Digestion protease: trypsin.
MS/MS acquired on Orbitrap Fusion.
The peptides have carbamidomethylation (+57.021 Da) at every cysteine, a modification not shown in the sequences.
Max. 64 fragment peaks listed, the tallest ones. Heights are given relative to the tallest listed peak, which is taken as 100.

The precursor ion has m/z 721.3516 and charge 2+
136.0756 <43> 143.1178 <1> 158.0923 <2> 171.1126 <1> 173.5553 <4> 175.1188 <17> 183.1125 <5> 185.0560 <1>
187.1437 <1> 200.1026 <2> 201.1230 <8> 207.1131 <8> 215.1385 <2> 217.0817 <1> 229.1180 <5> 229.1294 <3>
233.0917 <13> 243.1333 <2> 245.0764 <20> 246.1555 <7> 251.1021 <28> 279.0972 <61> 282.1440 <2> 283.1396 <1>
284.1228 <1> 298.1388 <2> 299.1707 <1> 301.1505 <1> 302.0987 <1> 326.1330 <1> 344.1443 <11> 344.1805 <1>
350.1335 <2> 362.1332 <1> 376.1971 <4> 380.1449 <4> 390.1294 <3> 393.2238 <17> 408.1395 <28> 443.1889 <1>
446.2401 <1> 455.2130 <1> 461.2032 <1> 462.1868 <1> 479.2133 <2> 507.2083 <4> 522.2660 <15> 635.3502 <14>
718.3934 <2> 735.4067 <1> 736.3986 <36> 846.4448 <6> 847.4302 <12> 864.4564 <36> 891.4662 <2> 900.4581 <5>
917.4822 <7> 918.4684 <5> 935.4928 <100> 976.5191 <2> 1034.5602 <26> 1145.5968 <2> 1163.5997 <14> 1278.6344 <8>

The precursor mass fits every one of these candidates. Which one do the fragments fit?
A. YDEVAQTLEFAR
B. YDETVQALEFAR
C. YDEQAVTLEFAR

Select A (YDEVAQTLEFAR).

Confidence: high
Assignments: 175.1188 (y1), 246.1555 (y2), 393.2238 (y3), 522.2660 (y4), 635.3502 (y5), 736.3986 (y6), 864.4564 (y7), 935.4928 (y8), 1034.5602 (y9), 1163.5997 (y10), 1278.6344 (y11), 279.0972 (b2), 408.1395 (b3), 507.2083 (b4), 158.0923 (y1-NH3), 229.1294 (y2-NH3), 376.1971 (y3-NH3), 718.3934 (y6-H2O), 846.4448 (y7-H2O), 847.4302 (y7-NH3), 917.4822 (y8-H2O), 918.4684 (y8-NH3), 1145.5968 (y10-H2O), 390.1294 (b3-H2O), 251.1021 (a2), 380.1449 (a3), 479.2133 (a4), 143.1178 (internal VA-CO), 171.1126 (internal VA), 187.1437 (internal TL-CO), 200.1026 (internal AQ), 201.1230 (internal EV-CO), 215.1385 (internal TL), 217.0817 (internal DE-CO), 229.1180 (internal EV), 243.1333 (internal LE), 245.0764 (internal DE), 283.1396 (internal AQT-H2O), 299.1707 (internal VAQ), 301.1505 (internal AQT), 326.1330 (internal DEV-H2O), 344.1443 (internal DEV), 344.1805 (internal TLE), 136.0756 (immonium Y)